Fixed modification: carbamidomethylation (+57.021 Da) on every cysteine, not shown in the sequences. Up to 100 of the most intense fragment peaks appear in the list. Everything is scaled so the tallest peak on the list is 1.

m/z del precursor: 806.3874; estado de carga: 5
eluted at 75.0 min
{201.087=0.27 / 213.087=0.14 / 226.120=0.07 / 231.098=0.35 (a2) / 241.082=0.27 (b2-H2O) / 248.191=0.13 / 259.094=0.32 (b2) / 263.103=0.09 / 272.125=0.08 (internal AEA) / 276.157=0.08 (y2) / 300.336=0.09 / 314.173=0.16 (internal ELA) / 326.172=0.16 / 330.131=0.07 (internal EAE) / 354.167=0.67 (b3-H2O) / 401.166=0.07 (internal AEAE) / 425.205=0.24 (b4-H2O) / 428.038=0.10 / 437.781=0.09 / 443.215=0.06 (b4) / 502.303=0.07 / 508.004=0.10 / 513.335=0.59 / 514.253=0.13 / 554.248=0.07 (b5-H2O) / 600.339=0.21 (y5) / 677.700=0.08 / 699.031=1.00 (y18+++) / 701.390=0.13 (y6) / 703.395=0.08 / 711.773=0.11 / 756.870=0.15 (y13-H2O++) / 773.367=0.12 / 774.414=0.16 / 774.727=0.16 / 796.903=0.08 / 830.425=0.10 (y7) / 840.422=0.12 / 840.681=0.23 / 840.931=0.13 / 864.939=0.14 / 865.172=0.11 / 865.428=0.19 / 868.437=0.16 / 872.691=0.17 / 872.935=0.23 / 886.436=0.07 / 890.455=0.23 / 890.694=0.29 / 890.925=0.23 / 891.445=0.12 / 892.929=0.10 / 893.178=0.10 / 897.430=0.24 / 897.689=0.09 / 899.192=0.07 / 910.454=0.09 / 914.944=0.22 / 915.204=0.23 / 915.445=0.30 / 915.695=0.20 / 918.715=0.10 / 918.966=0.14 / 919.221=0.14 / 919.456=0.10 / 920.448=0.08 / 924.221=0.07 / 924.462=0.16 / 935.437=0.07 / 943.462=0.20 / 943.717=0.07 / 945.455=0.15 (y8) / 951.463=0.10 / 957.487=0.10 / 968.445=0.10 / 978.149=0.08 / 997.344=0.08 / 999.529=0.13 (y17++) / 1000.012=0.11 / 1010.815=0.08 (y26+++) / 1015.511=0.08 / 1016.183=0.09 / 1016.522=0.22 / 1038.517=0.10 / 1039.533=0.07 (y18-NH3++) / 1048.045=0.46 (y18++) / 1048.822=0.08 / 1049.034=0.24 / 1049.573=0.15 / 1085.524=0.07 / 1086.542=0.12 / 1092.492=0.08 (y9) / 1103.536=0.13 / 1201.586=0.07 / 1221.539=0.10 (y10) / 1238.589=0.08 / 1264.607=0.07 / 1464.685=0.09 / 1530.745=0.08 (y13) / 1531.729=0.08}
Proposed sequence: EELAEAEIIKDS[+79.9663]PDSPEPPNKKPLVEM[+15.9949]DETPQVEK
Probability: 55%
Other candidates: EELAEAEIIKDSPDS[+79.9663]PEPPNKKPLVEM[+15.9949]DETPQVEK (35%)
Protein match: Integrator complex subunit 13 (INTS13, Q9NVM9)
Position in protein: 612-646
Taxon: Homo sapiens

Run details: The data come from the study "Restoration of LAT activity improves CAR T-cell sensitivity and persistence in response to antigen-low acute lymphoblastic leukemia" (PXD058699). The sample material stems from Homo sapiens. Conditions of this sample: strain: Jurkat (CD22BBz CAR clone) co-incubated with NALM6; material: cells; time: 15 min co-incubation; extract: phosphopeptides (TiO2 and Fe-NTA enrichment); fraction: high pH fraction 11. The protease here was trypsin. MS/MS on Q Exactive HF-X, fragmentation by HCD.